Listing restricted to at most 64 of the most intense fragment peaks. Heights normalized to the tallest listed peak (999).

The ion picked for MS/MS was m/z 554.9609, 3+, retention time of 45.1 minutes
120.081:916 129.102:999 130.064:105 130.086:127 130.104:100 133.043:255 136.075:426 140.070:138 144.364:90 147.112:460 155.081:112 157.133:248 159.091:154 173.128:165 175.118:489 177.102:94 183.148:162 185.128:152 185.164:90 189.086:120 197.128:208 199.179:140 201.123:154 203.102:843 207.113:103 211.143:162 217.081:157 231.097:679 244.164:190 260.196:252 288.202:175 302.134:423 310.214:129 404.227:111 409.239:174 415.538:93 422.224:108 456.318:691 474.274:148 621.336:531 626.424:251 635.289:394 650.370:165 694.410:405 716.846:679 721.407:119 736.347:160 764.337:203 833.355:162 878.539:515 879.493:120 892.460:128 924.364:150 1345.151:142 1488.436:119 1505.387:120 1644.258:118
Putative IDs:
- RWYEEC(cam)LAVPVIK: secure
Elemental formula: C77H119N19O20S
Intensity explained: 31%
Protein: proline--tRNA ligase (TGGT1_219850, S7V2A6)
Residues: 513-525
Organism: Toxoplasma gondii
Peak annotations: 147.11 (y1); 260.20 (y2); 456.32 (y4); 626.42 (y6); 635.29 (b4); 764.34 (b5); 924.36 (b6); 129.10 (y1-H2O); 130.09 (y1-NH3); 310.21 (int(PVI)); 133.04 (immonium C(cam)); 136.08 (immonium Y); 159.09 (immonium W); 130.10 (y1-H2O isotope)

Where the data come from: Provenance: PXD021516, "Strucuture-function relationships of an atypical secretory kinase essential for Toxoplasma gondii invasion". The sample material stems from Toxoplasma gondii GT1. The peptides come from proteins digested with trypsin. For these measurements the instrument was Q Exactive Plus.